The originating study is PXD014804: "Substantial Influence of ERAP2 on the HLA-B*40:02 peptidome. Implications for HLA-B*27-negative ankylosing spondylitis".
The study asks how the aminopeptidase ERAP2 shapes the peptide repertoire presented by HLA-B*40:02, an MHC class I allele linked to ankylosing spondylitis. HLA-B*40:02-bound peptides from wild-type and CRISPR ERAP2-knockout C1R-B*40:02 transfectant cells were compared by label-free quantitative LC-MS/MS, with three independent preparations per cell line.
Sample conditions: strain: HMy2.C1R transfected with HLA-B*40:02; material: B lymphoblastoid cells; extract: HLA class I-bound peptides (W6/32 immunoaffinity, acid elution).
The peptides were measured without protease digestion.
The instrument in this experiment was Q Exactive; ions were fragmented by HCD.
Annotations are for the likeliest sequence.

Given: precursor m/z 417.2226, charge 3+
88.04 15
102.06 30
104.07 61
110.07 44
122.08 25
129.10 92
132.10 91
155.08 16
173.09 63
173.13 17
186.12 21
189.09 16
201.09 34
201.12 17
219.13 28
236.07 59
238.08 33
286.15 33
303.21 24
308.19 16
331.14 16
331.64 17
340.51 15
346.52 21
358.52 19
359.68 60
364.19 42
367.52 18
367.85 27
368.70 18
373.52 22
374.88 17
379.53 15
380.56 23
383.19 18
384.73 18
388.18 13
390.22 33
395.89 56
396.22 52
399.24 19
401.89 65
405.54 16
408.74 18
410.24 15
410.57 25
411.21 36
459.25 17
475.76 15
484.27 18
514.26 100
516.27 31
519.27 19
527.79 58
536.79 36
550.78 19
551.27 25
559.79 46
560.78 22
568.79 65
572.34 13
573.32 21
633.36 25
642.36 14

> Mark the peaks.
132.10 is y_1 +I; 219.13 is y_2 +S; 368.70 is y_6^2+; 286.15 is b_2 +RE; 399.24 is b_3 +I; 514.26 is b_4 +D; 642.36 is b_5 +K; 459.25 is b_7^2+ +KM(+15.99); 516.27 is b_8^2+ +N; 559.79 is b_9^2+ +S; 201.12 is y_2-H2O; 550.78 is b_9-H2O^2+; 551.27 is b_9-NH3^2+; 395.89 is p-CH4SO^3+; 88.04 is imm(D); 102.06 is imm(E)

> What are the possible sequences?
1. REIDKKM(+15.99)NSI (secure, 99%)